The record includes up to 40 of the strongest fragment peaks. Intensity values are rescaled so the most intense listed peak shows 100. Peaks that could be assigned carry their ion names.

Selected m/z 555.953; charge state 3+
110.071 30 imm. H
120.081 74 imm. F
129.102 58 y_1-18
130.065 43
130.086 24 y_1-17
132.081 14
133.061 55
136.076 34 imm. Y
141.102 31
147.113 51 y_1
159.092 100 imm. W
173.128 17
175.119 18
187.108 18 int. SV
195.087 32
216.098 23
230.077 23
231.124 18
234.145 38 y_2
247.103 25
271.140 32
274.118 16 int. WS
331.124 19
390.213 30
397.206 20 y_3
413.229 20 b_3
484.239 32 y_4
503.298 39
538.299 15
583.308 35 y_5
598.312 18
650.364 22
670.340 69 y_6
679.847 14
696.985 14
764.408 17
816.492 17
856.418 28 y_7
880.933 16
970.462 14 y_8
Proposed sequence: KHFPSVNWSVSYSK
Estimated probability: 99%
Could also be: none in contention
Modifications: none; Theoretical neutral mass: 1664.8311 Da; Explained intensity: 54%; Bond coverage: 9 of 13; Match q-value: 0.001; Source protein: V-type proton ATPase catalytic subunit A (A0A0F7SJ71); Species: Phaffia rhodozyma; Measured neutral mass: 1664.837 Da

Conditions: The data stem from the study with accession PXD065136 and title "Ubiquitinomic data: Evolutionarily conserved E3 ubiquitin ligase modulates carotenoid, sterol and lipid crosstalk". This sample is of Phaffia rhodozyma origin. Conditions of this sample: strain: CBS 6938; genotype: wild type; material: cells; time: 12 h culture; extract: K-ε-GG ubiquitin remnant peptide enrichment. Cleaved with trypsin. Spectra were acquired by HCD fragmentation; the instrument was Q Exactive HF-X.